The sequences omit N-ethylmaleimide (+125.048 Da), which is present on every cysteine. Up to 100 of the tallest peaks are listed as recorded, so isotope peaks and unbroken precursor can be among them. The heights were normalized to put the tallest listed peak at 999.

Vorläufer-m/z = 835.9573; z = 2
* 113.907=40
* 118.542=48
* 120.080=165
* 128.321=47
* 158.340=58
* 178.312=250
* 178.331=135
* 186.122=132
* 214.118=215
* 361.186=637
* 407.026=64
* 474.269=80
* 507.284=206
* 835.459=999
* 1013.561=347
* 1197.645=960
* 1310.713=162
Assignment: NVFLPSPPSGVLQSTK
How sure: highly likely
Mods: none
Chemical formula: C76H123N19O23
Monoisotopic mass: 1669.9039 Da
Precursor mass error: -2.3 ppm
Bond coverage: 4 of 15
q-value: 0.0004
Ions assigned:
120.080	Imm-F
186.122	a2
214.118	b2
361.186	b3
474.269	b4
507.284	y10++
1013.561	y10
1197.645	y12
1310.713	y13

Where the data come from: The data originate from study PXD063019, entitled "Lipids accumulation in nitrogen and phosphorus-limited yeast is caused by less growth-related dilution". Species listed for the study: Yarrowia lipolytica and Rhodotorula toruloides. Conditions of this sample: strain: IFO0880; material: cells; method: label-free data-dependent acquisition, Orbitrap Fusion Lumos. Protease for the digest: trypsin. Fragmentation was carried out by HCD.